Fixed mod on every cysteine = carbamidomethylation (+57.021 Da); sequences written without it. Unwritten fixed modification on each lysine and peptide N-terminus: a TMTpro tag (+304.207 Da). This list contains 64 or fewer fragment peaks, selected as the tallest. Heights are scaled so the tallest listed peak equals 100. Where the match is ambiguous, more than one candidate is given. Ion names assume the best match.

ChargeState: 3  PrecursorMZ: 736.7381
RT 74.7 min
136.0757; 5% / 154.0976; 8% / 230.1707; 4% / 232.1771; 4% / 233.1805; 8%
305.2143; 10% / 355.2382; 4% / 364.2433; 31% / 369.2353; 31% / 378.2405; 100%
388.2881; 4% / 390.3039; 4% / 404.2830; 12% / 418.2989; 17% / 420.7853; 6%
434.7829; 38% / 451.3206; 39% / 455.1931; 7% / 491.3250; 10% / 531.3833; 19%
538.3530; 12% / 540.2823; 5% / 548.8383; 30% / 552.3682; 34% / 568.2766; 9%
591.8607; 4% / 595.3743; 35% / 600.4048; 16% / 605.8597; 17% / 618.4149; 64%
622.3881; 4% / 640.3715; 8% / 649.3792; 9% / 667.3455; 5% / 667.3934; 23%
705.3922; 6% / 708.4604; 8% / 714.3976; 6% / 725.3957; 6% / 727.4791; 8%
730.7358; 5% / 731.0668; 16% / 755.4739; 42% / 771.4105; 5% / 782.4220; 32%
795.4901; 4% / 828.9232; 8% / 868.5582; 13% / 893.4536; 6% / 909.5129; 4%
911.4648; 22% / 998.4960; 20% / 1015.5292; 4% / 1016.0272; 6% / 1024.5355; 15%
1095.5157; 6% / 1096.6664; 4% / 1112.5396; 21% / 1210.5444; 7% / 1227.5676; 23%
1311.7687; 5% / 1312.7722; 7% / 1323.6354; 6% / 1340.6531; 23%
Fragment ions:
451.3206	y1
552.3682	y2
667.3934	y3
782.4220	y4
911.4648	y5
998.4960	y6
1112.5396	y7
1227.5676	y8
1340.6531	y9
418.2989	b1
531.3833	b2
618.4149	b3
755.4739	b4
378.2405	b4^2
868.5582	b5
434.7829	b5^2
491.3250	b6^2
1096.6664	b7
548.8383	b7^2
605.8597	b8^2
649.3792	b9^2
771.4105	b11^2
828.9232	b12^2
893.4536	y5-H2O
1095.5157	y7-NH3
1210.5444	y8-NH3
1323.6354	y9-NH3
600.4048	b3-H2O
369.2353	b4-H2O^2
640.3715	b9-H2O^2
390.3039	a1
727.4791	a4
730.7358	precursor-H2O^3
731.0668	precursor-NH3^3
305.2143	cleaved tag
Candidate sequences: {"LLSHILDNSEDDTK": 0.99}
Modifications: only the fixed ones; Theoretical neutral mass: 2207.1931 Da; Bond coverage: 13 of 13; Precursor neutral mass: 2207.192 Da; Stretches of unproven order: none

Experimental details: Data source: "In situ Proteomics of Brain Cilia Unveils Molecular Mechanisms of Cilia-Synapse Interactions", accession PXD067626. Sample origin: Mus musculus. Conditions of this sample: extract: streptavidin-enriched biotinylated proteins; fraction: fraction 6. Protease for the digest: trypsin. Fragmented by HCD.